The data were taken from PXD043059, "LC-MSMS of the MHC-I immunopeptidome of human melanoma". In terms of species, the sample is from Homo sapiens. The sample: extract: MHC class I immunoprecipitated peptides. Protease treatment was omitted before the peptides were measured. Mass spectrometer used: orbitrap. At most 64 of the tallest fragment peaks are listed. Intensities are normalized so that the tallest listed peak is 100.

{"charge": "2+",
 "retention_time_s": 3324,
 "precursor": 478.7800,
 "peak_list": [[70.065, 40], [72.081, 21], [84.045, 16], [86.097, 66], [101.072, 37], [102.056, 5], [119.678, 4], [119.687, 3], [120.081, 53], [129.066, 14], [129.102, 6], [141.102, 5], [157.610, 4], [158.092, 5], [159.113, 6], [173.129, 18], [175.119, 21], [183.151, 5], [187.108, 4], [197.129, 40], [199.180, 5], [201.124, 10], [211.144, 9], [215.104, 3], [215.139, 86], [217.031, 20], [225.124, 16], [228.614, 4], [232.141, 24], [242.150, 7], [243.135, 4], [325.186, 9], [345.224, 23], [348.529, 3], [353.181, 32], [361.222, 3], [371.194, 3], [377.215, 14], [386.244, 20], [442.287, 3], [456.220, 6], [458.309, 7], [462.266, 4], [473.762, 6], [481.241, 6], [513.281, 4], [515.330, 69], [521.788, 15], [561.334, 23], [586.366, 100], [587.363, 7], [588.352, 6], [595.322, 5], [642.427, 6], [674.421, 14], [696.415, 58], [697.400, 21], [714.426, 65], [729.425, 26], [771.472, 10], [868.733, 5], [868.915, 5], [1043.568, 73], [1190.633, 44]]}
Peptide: EIQAGLLGR (near certain)
Precursor mass error: +0.4 ppm; Intensity explained: 50%; Cleavages seen: 7 of 8; From protein: DET1 homolog (DET1, Q7L5Y6); Position in protein: 500-508; Protein's organism: Homo sapiens; Residues the ladder does not order: E1-I2
Fragment assignments:
175.119: y1
232.141: y2
345.224: y3
458.309: y4
515.330: y5
586.366: y6
714.426: y7
243.135: b2
371.194: b3
158.092: y1-NH3
697.400: y7-NH3
225.124: b2-H2O
353.181: b3-H2O
481.241: b5-H2O
102.056: a1
215.139: a2
129.066: internal AG
242.150: internal IQ
84.045: imm(E-H2O)
86.097: imm(L/I)
101.072: imm(Q)